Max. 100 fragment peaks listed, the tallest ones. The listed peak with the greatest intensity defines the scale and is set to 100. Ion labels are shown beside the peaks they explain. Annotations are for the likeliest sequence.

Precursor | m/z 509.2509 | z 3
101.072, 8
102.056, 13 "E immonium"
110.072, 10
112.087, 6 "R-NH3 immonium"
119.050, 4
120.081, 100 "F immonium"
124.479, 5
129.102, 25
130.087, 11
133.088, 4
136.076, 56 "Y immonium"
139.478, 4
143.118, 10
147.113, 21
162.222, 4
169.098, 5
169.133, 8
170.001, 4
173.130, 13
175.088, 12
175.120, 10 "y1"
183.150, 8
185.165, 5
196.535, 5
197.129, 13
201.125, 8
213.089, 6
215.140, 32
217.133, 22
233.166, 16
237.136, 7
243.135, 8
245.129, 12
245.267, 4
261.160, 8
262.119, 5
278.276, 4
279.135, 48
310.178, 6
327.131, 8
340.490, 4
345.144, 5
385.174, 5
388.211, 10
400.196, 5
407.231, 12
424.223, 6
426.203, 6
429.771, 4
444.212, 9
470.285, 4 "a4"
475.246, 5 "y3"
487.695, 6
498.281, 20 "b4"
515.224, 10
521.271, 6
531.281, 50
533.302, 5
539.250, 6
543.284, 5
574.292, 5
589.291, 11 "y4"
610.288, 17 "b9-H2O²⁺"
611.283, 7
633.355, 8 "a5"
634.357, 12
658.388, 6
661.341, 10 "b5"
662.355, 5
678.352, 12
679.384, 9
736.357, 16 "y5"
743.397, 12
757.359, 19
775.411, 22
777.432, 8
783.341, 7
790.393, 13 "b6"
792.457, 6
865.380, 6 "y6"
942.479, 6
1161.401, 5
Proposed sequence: RINNYEFNWNR
Certainty: near certain, 99%
Mods: none; Formula: C68H96N22O19; Calculated monoisotopic mass: 1524.7222 Da; Mass error: +5.7 ppm; Matched intensity: 31%; Backbone bonds with an ion: 6 of 10; Measured neutral mass: 1524.731 Da

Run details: The specimen is from Saccharomyces cerevisiae. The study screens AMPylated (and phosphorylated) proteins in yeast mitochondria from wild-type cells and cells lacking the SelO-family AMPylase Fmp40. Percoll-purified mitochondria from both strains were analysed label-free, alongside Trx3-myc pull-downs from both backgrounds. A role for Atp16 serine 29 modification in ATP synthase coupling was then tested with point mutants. The sample: material: mitochondria; genotype: wild type; method: Orbitrap Exploris 480, DDA positive mode. The sample was digested using trypsin. Fragmented using HCD.